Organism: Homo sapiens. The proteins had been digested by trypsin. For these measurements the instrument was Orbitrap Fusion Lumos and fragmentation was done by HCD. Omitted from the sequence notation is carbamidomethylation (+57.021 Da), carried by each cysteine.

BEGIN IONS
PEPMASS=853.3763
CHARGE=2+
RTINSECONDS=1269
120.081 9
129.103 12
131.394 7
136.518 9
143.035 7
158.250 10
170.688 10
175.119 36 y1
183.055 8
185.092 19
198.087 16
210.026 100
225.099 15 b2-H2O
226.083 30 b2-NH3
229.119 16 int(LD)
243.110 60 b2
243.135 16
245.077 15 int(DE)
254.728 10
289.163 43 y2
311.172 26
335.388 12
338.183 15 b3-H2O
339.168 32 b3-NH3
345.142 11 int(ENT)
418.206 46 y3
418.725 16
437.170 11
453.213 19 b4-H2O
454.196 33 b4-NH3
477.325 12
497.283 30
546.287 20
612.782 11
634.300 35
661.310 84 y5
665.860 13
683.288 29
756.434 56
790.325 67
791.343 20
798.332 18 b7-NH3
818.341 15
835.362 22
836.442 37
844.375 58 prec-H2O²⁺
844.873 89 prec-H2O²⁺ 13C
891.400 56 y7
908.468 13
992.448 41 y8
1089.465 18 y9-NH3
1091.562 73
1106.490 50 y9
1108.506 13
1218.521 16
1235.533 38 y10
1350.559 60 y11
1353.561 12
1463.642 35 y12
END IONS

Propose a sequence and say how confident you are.
QNLDENTTEGWENR
Confidence in the match: very high, 99%

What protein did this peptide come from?
Histone-lysine N-methyltransferase SETD5 (SETD5, Q9C0A6), residues 196 to 209.

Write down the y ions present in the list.
y1, y2, y3, y5, y7, y8, y9, y10, y11 and y12.